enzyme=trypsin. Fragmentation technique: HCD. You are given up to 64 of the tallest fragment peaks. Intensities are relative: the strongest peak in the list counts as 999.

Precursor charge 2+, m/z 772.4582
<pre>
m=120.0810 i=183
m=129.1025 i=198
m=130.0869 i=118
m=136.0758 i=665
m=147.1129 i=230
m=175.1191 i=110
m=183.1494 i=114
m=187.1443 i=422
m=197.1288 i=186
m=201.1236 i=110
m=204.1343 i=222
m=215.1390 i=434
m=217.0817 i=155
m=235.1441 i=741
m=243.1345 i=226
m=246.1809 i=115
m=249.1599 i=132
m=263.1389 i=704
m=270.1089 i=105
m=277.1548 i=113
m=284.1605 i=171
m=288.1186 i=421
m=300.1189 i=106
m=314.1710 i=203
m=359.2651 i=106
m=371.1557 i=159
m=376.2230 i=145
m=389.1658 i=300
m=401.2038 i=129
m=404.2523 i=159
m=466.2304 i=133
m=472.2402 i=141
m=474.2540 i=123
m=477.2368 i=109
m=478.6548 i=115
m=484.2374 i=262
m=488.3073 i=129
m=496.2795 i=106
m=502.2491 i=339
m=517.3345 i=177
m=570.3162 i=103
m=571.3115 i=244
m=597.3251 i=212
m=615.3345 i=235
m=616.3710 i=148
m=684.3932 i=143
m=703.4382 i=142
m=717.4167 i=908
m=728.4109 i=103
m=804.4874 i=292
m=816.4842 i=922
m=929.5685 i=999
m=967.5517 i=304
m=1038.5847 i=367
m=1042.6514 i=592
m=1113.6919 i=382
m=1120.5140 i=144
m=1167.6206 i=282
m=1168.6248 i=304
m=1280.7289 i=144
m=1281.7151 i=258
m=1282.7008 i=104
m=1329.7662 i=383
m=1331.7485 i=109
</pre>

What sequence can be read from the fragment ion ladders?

The uncharged mass of the precursor at m/z 772.4582 (2+) is 1542.902 Da.

For the y series, read from the C-terminus and start from water plus a proton (19.018):
y1 147.1129: +128.0951 = K
y2 246.1809: +99.0680 = V
y3 359.2651: +113.0842 = L/I
y4 488.3073: +129.0422 = tentatively E
y5 616.3710: +128.0637 = Q
y6 717.4167: +101.0457 = T
y7 816.4842: +99.0675 = V
y8 929.5685: +113.0843 = L/I
y9 1042.6514: +113.0829 = L/I
y10 1113.6919: +71.0405 = A
y12 1329.7662: +216.0743 = a mass that would fit D + T, or E + S
Last y ion to whole peptide (MH+): 214.14 = a mass that would fit L/I + T

b series, read from the N-terminus, beginning at a proton (1.007):
b2 215.1390: +214.1317 = a mass that would fit L/I + T
b? 502.2491: +287.1101 = a mass that would fit T + W
b? 615.3345: +113.0854 = L/I
b? 728.4109: +113.0764 = L/I

Together the steps give [214.1317 Da][216.0743 Da]ALLVTQ[129.0422 Da]LVK, with each open stretch written as its mass. Each L may be isoleucine.

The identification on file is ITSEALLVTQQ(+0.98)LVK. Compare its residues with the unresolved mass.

IT weighs 214.132, for the gap of 214.1317.
SE weighs 216.075, for the gap of 216.0743.
Q(+0.98) weighs 129.043, for the gap of 129.0422.
The peptide's calculated mass is 1542.887 Da.

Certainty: 95%
Fragment annotation: [(929.5685, "y8"), (816.4842, "y7"), (717.4167, "y6"), (1042.6514, "y9"), (215.1390, "b2"), (187.1443, "a2"), (288.1186, "internal-SEA"), (1329.7662, "y12"), (1113.6919, "y10"), (1038.5847, "b10-H2O"), (502.2491, "b5"), (1168.6248, "b11-H2O 13C"), (389.1658, "internal-TSEA"), (1167.6206, "b11-H2O"), (484.2374, "b5-H2O"), (615.3345, "b6"), (147.1129, "y1"), (243.1345, "internal-Q(+0.98)L"), (597.3251, "b6-H2O"), (314.1710, "internal-EAL"), (129.1025, "y1-H2O"), (197.1288, "b2-H2O"), (284.1605, "b3-H2O"), (217.0817, "internal-SE"), (616.3710, "y5"), (472.2402, "internal-TQQ(+0.98)L"), (401.2038, "internal-SEAL"), (488.3073, "y4"), (474.2540, "a5"), (130.0869, "y1-NH3"), (246.1809, "y2"), (201.1236, "internal-VT"), (359.2651, "y3"), (270.1089, "internal-SEA-H2O"), (728.4109, "b7")]
Probable co-eluting peptide: VYLEAYTSVLTVGK, 2+, precursor 771.93. Ions: y2 204.1343, b2 263.1389, b3 376.2230, y4 404.2523, y5 517.3345, y7 703.4382, y8 804.4874, y9 967.5517